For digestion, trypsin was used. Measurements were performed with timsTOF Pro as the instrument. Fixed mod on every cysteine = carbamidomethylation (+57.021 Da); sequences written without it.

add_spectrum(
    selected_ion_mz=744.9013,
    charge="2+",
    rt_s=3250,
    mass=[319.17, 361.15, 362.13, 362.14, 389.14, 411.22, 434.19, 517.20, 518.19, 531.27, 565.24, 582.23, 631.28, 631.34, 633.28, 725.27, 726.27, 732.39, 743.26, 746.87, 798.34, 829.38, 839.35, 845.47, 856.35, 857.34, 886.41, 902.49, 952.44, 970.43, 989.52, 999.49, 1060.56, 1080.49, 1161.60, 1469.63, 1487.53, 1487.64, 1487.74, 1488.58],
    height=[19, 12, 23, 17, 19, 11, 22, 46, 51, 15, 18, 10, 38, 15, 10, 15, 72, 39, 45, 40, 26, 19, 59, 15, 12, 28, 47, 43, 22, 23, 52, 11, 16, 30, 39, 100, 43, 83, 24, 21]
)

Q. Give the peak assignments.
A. y5 (631.34) | y6 (732.39) | y7 (845.47) | y8 (902.49) | y9 (989.52) | y10 (1060.56) | y11 (1161.60) | b4-H2O (411.22)

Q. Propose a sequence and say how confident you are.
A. VVETASGITVDIER
Confidence: confident

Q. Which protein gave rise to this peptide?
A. alpha-glucosidase (LOC113068422, A0A6P6MKX0, Carassius auratus), residues 965 to 978 (not unique: other genes encoding it, 8).

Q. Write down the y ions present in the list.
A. y5, y6, y7, y8, y9, y10 and y11.

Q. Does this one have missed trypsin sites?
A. Count: 0.